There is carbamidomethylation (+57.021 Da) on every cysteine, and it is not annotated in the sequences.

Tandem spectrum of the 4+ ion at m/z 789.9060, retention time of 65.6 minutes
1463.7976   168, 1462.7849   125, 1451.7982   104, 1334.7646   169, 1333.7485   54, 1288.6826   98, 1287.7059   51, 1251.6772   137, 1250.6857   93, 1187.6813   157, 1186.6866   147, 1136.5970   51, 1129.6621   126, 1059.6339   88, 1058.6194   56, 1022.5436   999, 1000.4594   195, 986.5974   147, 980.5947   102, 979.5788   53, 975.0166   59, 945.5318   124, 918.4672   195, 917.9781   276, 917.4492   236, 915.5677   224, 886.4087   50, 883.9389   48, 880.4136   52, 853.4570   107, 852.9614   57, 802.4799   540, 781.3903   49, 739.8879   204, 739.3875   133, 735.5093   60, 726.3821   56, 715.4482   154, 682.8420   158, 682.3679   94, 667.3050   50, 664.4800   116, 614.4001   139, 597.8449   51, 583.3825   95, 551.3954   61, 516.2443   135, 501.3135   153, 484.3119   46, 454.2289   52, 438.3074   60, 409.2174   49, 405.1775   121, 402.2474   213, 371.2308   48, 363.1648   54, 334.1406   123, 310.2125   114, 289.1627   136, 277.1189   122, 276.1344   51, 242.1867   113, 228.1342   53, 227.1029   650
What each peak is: 409.2174 (y3); 454.2289 (int. DQPL); 516.2443 (b5); 667.3050 (y5); 682.8420 (y11(2+)); 726.3821 (b7); 739.3875 (y12(2+)); 739.8879 (y12(2+) 13C); 852.9614 (y14(2+)); 853.4570 (y14(2+) 13C); 886.4087 (b8); 1000.4594 (b9); 1022.5436 (y17(2+))
Candidate: SKGDQPLCNIPIENILAVERLEEESFR
Match confidence: good
Runners-up: -
Molecular formula: C136H222N38O46S; Backbone bonds with an ion: 10 of 26; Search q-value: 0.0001; Protein: Ras GTPase-activating protein 3 (Rasa3, Q60790); Protein's organism: Mus musculus; Observed mass: 3155.595 Da

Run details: The sample was prepared from Mus musculus. Conditions of this sample: strain: GAN-KP gastric cancer cells; material: extracellular vesicles from conditioned medium. Protease: trypsin. MS instrument: Q Exactive.